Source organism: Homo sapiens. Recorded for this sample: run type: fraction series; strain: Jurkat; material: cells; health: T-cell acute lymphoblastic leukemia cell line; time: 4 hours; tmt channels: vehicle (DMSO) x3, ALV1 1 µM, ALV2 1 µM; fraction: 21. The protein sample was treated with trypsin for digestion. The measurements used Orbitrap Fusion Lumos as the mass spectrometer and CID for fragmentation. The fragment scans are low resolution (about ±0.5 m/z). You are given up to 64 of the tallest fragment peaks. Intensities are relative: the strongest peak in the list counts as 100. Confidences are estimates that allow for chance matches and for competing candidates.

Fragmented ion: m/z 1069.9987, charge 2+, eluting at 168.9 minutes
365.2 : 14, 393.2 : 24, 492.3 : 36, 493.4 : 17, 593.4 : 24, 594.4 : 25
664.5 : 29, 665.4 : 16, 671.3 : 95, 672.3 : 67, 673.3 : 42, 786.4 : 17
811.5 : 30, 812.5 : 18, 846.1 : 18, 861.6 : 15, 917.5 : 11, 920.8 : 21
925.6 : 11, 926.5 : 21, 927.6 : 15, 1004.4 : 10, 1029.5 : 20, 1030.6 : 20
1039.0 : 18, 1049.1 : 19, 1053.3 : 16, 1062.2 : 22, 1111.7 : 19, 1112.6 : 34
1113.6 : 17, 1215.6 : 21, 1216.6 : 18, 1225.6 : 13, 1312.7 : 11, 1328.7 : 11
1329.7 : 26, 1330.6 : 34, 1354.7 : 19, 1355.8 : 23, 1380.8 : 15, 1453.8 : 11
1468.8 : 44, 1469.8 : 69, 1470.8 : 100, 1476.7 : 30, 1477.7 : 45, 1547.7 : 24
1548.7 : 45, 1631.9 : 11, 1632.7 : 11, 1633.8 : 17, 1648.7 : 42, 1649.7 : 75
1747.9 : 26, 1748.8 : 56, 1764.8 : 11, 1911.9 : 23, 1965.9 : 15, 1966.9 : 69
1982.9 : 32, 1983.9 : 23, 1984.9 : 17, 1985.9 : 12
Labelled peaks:
mz,ion
671.3,y5
786.4,y6 +D
1328.7,y11
393.2,b1 +(tmt)-Y
492.3,b2 +V
593.4,b3 +T
664.5,b4 +A
811.5,b5 +F
925.6,b6 +N
1111.7,b8 +GE
1468.8,b11 +LED
1631.9,b12 +Y
365.2,a1
665.4,b4 isotope
812.5,b5 isotope
1632.7,b12 isotope
Putative IDs:
1) (tmt)-YVTAFNGELEDYMSDR - 0.99
Molecular formula: C91[13C]4H140N21[15N]O32S; Intensity explained: 23%; Bonds covered: 10 of 15; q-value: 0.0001; Source protein: DNA repair protein XRCC1 (XRCC1, P18887); Location: 565-580; Species: Homo sapiens; Neutral mass: 2137.983 Da; Order not shown by the fragments: G7-E8, L9-E10, M13-R16